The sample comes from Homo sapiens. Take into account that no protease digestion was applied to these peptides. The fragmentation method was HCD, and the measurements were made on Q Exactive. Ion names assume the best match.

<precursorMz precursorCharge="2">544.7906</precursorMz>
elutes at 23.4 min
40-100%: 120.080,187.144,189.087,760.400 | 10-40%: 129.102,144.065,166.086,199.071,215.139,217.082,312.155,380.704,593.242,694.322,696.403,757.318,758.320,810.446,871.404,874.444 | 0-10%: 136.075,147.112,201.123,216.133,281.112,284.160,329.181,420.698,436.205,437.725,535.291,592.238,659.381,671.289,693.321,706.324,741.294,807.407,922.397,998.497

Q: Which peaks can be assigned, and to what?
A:
187.144	a2
760.400	y6
215.139	b2
874.444	y7
696.403	y6-CH4SO
129.102	y1-H2O
380.704	y6(2+)
810.446	y7-CH4SO
312.155	b3-NH3
437.725	y7(2+)
147.112	y1
329.181	b3
535.291	y4

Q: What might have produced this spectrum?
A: TLNPQM[+15.9949]LQK (95%)

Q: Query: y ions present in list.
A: y1, y4, y6 and y7.

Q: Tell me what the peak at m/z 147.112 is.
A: The ion y1 gives the peak at m/z 147.112; it corresponds to the last residue (K), charge 1+.

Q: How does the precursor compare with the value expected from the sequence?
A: m/z calculated: 544.7921. Resulting error: -2.7 ppm.